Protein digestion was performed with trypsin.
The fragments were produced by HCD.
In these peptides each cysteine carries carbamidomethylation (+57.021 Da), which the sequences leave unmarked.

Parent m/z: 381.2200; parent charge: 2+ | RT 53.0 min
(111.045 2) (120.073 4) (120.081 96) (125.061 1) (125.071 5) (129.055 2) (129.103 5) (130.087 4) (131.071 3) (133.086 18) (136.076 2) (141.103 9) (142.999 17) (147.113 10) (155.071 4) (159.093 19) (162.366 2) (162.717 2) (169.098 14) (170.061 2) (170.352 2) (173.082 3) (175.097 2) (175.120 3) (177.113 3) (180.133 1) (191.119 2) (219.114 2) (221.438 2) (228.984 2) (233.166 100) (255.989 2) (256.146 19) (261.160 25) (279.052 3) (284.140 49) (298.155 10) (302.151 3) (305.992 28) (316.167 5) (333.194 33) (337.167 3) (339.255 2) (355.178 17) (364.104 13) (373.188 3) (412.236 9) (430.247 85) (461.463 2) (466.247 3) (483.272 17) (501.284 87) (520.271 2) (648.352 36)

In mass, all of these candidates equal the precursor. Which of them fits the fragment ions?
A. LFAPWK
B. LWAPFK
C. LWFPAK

LFAPWK, labeled A. Matched b and y ions by option: 6 for A, 2 for B and 2 for C.

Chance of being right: 90%
Identified fragments: 233.166 = a2, 120.081 = imm. F, 501.284 = y4, 430.247 = y3, 284.140 = int. PW, 648.352 = y5, 333.194 = y2, 261.160 = b2, 159.093 = imm. W, 256.146 = int. PW-CO, 355.178 = int. APW, 483.272 = y4-H2O, 169.098 = int. AP, 147.113 = y1, 412.236 = y3-H2O, 141.103 = int. AP-CO, 129.103 = y1-H2O, 316.167 = y2-NH3, 130.087 = y1-NH3, 191.119 = int. FA-CO, 219.114 = int. FA